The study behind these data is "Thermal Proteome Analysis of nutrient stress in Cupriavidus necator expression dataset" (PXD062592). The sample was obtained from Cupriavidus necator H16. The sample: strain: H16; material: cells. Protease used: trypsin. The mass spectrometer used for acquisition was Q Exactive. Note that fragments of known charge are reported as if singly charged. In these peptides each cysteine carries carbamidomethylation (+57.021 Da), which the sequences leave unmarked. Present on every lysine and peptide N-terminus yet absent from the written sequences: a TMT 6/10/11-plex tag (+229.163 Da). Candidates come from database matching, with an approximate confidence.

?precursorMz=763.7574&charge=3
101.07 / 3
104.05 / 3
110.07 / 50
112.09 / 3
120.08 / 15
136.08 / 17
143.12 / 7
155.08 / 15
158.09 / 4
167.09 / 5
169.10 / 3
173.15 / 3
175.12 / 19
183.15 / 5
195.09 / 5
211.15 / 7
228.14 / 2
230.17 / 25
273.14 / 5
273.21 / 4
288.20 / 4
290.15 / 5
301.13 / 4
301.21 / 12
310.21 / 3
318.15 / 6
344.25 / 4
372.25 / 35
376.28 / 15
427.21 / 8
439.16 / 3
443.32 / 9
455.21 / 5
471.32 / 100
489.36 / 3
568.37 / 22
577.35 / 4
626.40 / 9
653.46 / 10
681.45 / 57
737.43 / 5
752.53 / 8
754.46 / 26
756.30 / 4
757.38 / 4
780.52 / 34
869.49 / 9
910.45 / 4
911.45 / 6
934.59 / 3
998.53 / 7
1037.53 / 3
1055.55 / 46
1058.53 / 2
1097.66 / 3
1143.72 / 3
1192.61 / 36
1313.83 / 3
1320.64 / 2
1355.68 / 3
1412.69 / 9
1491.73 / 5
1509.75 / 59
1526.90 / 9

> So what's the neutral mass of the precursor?
2288.250 Da, found by subtracting 1.00728 from the m/z and multiplying the difference by 3.

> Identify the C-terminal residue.
It is arginine (R).

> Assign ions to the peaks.
471.32 b3
1509.75 y14
681.45 b5
110.07 immonium H
1055.55 y10
1192.61 y11
372.25 b2
780.52 b6
754.46 y7
230.17 intact tag
568.37 b4
175.12 y1
136.08 immonium Y
155.08 internal-PG
301.21 b1
653.46 a5
443.32 a3
1412.69 y13
869.49 y8
626.40 y6
752.53 a6
211.15 internal-PL
998.53 y9
318.15 internal-PGY
737.43 y7-NH3
1491.73 y14-H2O
455.21 internal-PGYH
195.09 internal-HG
167.09 internal-HG-CO
273.14 internal-YH-CO
183.15 internal-PL-CO
344.25 a2
288.20 y2
273.21 a1
158.09 y1-NH3
301.13 internal-YH
310.21 internal-VPL
934.59 b8
169.10 internal-PA
1355.68 y12
1097.66 b9
101.07 immonium Q
439.16 internal-HGED
112.09 immonium R-NH3

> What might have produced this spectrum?
AAVPLVPGYHGEDQGPALLR (confidence 99%)